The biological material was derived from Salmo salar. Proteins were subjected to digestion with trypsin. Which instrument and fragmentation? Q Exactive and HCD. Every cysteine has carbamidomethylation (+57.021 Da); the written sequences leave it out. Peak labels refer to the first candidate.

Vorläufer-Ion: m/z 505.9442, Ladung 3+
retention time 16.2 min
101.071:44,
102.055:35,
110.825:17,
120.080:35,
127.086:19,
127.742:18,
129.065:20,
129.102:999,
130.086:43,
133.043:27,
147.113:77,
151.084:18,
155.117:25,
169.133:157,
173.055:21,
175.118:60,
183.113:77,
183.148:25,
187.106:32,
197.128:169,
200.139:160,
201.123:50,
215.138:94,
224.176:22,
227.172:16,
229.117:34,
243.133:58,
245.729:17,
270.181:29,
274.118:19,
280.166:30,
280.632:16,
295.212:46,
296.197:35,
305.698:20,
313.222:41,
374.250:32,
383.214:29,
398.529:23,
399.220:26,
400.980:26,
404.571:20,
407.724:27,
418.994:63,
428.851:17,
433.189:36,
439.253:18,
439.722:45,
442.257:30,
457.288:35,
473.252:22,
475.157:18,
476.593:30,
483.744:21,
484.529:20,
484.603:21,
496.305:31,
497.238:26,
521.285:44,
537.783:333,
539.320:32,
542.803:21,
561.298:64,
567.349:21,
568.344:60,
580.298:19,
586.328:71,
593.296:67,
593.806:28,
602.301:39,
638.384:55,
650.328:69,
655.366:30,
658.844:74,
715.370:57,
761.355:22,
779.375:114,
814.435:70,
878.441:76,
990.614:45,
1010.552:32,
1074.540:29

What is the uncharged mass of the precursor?
Result 1514.811 Da; calc: (m/z − 1.00728) × 3.

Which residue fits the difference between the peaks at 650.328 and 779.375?
The gap equals 129.047 and corresponds to glutamate (E), which has a residue mass of 129.043.

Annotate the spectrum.
m/z 102.055: Imm-E
m/z 129.102: y1-H2O
m/z 130.086: y1-NH3
m/z 147.113: y1
m/z 183.113: b2-NH3
m/z 200.139: b2
m/z 201.123: y2-NH3
m/z 295.212: b3-H2O
m/z 296.197: b3-NH3
m/z 313.222: b3
m/z 374.250: y3
m/z 407.724: y7-CH4SO²⁺
m/z 433.189: internal-EM[Oxidation]R
m/z 439.253: internal-IEPV
m/z 439.722: y7²⁺
m/z 457.288: y4-CH4SO
m/z 521.285: y4
m/z 537.783: y9²⁺
m/z 539.320: b5
m/z 586.328: y5-CH4SO
m/z 593.296: y10-H2O²⁺
m/z 602.301: y10²⁺
m/z 638.384: b6
m/z 650.328: y5
m/z 658.844: y11²⁺
m/z 715.370: y6-CH4SO
m/z 761.355: y6-H2O
m/z 779.375: y6
m/z 814.435: y7-CH4SO
m/z 878.441: y7

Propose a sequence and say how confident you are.
AKIEPVVEEM[Oxidation]RAK
Probability: 0.99

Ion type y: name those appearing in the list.
y1, y3, y4, y5, y6, y7, y9, y10 and y11.

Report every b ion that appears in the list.
b2, b3, b5 and b6.